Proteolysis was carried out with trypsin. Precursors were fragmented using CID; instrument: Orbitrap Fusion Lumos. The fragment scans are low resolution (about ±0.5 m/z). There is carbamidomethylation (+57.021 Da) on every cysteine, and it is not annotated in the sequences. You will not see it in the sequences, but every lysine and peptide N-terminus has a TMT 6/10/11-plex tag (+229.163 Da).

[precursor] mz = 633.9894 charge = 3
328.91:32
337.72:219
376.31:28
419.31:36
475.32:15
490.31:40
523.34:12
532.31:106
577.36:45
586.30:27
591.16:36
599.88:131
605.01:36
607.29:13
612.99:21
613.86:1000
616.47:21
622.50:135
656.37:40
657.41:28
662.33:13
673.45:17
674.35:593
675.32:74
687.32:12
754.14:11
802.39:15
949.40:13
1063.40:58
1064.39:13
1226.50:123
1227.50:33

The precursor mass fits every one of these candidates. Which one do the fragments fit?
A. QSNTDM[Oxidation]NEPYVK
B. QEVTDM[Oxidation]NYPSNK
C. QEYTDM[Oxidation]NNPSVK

(B)

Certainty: near certain, 99%
Identified fragments:
y4 2+	337.72
y1	376.31
y5 2+	419.31
y2	490.31
b7 2+	532.31
y3	577.36
b3	586.30
b8 2+	613.86
y4-H2O	656.37
y4	674.35
y4 isotope	675.32
b4	687.32
b5	802.39
b6	949.40
b7	1063.40
b7 isotope	1064.39
b8	1226.50
b8 isotope	1227.50